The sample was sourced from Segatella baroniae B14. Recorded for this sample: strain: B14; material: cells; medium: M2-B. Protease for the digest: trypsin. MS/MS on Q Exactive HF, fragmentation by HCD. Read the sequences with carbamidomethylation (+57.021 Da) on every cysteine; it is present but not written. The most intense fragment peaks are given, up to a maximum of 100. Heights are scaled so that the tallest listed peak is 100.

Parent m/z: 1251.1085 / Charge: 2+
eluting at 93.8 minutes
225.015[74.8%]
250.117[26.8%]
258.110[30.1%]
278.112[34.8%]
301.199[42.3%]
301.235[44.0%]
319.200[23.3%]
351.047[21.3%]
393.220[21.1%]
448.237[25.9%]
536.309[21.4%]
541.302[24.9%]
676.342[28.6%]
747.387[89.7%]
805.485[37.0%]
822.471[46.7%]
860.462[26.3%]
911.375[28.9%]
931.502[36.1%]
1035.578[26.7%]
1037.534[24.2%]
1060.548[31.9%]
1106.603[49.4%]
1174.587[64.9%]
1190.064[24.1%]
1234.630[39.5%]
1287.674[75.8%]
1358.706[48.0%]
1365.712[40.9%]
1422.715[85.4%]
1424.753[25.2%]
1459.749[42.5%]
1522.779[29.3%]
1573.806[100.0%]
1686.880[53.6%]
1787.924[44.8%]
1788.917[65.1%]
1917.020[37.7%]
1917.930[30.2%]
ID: NYSGYETLNTALNEAIAS[+27.9949]LETAK
Probability correct: 0.85
Alternatives: another sequence or form (confidence 0.15)
Elemental formula: C108H169N27O41 | Precursor error: +2.2 ppm | Cleavages seen: 15 of 22 | From protein: Putative lipoprotein (PBR_0668, D8DZR1) | Organism: Segatella baroniae | Observed mass: 2500.202 Da | Residues whose order the peaks leave open: N1-Y2, S3-E6, S18-L19, T21-K23
Matched peaks:
319.200: y3
448.237: y4
676.342: y6
747.387: y7
860.462: y8
931.502: y9
1060.548: y10
1174.587: y11
1287.674: y12
1358.706: y13
1459.749: y14
1573.806: y15
1686.880: y16
1787.924: y17
278.112: b2
911.375: b8-NH3
250.117: a2
1788.917: y17 M+1